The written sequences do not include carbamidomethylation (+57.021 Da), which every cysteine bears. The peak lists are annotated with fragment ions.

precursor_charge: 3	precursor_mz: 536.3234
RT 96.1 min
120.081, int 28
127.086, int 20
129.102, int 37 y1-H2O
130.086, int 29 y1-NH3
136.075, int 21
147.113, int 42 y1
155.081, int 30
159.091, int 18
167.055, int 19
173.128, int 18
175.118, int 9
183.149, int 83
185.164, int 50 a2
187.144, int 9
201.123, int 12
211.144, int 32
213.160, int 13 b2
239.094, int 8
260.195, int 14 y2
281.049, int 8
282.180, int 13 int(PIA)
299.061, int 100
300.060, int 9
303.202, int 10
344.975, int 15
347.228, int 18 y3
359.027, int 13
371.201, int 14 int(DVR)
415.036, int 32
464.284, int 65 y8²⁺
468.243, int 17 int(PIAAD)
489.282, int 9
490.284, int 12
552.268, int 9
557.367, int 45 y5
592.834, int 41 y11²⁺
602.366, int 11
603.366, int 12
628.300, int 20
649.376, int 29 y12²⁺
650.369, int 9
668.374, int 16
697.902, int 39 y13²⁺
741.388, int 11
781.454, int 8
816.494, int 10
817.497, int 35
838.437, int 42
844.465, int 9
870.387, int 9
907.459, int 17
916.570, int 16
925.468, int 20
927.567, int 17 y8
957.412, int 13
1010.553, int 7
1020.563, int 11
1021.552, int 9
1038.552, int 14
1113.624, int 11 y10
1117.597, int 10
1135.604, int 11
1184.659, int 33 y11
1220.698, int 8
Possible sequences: {"VLPIAADVRDPLSIK": 0.99}
Chemical formula: C73H127N19O21
Precursor error: +1.9 ppm
Matched intensity: 38%
Cleavages seen: 9 of 14
Protein: DECR1 (MEDL_25847, A0A8S3S4K5)
Location: 112-126
Taxon: Mytilus edulis
Precursor neutral mass: 1605.948 Da
Order not fixed by the main ion series: V1-L2, A6-D7, V8-D10, P11-L12

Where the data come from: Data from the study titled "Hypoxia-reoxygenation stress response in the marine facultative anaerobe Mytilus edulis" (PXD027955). Organism of origin: Mytilus edulis. Sample details: material: digestive gland mitochondria; extract: phosphoprotein enrichment; treatment: hypoxia-reoxygenation (10 min anoxia, 15 min reoxygenation). Enzyme: trypsin. MS used: Q Exactive.